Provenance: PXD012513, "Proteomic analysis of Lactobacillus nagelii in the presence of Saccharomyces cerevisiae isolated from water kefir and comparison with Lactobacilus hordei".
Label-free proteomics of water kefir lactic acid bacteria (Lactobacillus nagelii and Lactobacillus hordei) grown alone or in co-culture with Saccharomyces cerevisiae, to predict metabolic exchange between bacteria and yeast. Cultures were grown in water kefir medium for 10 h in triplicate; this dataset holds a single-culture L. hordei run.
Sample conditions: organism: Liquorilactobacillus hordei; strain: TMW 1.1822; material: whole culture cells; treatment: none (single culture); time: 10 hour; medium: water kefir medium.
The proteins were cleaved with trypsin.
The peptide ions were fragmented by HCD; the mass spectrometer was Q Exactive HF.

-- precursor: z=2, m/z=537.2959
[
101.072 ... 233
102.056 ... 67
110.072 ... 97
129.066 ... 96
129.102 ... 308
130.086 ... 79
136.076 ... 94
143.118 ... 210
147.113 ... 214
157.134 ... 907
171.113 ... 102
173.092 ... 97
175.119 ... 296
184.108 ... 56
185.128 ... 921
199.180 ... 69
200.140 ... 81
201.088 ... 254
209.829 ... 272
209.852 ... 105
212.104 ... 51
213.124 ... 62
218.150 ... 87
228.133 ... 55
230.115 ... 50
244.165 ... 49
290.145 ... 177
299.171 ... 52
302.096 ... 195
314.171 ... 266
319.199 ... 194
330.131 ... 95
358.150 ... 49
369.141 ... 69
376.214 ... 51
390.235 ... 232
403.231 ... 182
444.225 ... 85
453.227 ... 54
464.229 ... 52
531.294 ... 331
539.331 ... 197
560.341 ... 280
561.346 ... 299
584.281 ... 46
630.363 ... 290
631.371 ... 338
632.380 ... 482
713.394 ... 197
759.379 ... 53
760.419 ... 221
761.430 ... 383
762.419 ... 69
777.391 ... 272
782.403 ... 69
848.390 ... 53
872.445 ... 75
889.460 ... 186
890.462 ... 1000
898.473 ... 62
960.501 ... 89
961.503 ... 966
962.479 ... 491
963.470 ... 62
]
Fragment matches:
185.128 → b2
157.134 → a2
631.371 → y7
129.102 → y1-H2O
560.341 → y6
314.171 → b3
390.235 → y4
760.419 → y8
147.113 → y1
319.199 → y3
889.460 → y9
330.131 → internal AEE
960.501 → y10
218.150 → y2
200.140 → y2-H2O
130.086 → y1-NH3
102.056 → imm. E
Peptide matches:
#1 IAEEAGLATAK (confident, 99%)
Elemental formula: C46H80N12O17 | Monoisotopic mass: 1072.5764 Da | Precursor error: +0.8 ppm | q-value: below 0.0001 | Protein match: tRNA-specific 2-thiouridylase MnmA (mnmA, A0A3Q8CXR4) | Measured neutral mass: 1072.577 Da